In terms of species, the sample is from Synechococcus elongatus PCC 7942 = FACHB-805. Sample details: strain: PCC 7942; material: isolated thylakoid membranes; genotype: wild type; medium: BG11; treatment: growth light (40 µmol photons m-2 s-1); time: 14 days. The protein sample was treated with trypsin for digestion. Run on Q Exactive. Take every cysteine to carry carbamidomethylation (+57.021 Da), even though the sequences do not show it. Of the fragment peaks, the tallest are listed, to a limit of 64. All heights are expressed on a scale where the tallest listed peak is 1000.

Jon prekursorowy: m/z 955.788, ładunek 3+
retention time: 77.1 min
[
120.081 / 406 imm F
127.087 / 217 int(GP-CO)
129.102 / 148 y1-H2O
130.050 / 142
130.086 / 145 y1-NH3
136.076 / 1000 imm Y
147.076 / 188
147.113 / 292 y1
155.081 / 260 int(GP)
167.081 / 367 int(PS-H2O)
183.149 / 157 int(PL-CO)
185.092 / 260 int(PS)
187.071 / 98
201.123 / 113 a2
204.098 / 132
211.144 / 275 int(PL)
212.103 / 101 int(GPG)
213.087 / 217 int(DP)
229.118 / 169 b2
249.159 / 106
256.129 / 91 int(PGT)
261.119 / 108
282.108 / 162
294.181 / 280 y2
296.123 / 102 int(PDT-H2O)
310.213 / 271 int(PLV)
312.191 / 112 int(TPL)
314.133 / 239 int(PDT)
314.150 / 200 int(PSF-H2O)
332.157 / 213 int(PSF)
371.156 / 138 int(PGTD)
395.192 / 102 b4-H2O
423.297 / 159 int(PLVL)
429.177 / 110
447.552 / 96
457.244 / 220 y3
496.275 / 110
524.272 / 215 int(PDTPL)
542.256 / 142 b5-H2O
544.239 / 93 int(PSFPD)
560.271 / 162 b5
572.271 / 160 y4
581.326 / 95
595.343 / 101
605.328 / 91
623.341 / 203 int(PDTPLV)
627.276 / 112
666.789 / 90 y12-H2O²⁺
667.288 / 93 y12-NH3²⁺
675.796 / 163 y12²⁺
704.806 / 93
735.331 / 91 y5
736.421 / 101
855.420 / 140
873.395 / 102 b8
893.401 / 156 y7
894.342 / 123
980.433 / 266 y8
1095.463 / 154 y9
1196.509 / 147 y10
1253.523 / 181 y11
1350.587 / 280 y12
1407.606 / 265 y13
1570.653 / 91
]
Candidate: IDPSFPDTPLVLYGPGTDSGTYDYFK
Posterior probability: 0.99
Share of listed intensity explained: 81%; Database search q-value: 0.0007; Organism: Synechococcus elongatus; Peptide ends: one end was not made by the enzyme; Residues whose order the peaks leave open: I1-D2, P3-F5, P6-T8, P9-Y13, G20-T21